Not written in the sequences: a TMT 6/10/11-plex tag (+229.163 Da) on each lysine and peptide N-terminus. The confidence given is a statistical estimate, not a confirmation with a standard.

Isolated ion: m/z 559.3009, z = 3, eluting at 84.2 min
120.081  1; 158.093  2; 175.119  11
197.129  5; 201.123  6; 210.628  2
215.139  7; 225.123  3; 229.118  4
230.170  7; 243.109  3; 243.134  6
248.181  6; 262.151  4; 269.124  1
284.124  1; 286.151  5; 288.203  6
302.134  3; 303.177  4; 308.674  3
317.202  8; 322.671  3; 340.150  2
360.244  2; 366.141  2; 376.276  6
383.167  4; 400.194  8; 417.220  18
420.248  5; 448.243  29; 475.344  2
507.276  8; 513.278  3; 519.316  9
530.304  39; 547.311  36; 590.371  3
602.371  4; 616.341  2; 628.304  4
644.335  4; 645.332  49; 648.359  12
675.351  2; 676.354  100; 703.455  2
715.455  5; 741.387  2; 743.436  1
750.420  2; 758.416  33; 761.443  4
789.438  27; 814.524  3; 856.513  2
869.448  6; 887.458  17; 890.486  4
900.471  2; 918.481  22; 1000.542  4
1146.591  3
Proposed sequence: SMVELELDINQR 99%
Mass error: -0.3 ppm
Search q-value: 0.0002
From protein: Ubiquitin carboxyl-terminal hydrolase (Usp5, Q9VZU7)
Neutral mass: 1674.881 Da
Residues the ladder does not order: none
Labelled peaks: 175.119 = y1, 303.177 = y2, 417.220 = y3, 530.304 = y4, 645.332 = y5, 758.416 = y6, 887.458 = y7, 1000.542 = y8, 317.202 = b1, 448.243 = b2, 547.311 = b3, 676.354 = b4, 789.438 = b5, 918.481 = b6, 1146.591 = b8, 158.093 = y1-NH3, 286.151 = y2-NH3, 400.194 = y3-NH3, 513.278 = y4-NH3, 628.304 = y5-NH3, 741.387 = y6-NH3, 869.448 = y7-H2O, 900.471 = b6-H2O, 420.248 = a2, 519.316 = a3, 648.359 = a4, 761.443 = a5, 890.486 = a6, 201.123 = int VE-CO, 215.139 = int EL-CO, 225.123 = int EL-H2O, 229.118 = int VE, 243.109 = int NQ, 243.134 = int EL, 230.170 = cleaved tag

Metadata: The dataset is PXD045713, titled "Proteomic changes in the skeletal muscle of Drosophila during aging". Origin (species): Drosophila melanogaster. Experimental condition: run type: fraction series; strain: w1118; material: thorax (skeletal muscle), male; mixed conditions: age 1 week and 8 weeks; fraction: 14. Digestion enzyme: trypsin. The instrument was Orbitrap Fusion, and the fragmentation method was HCD.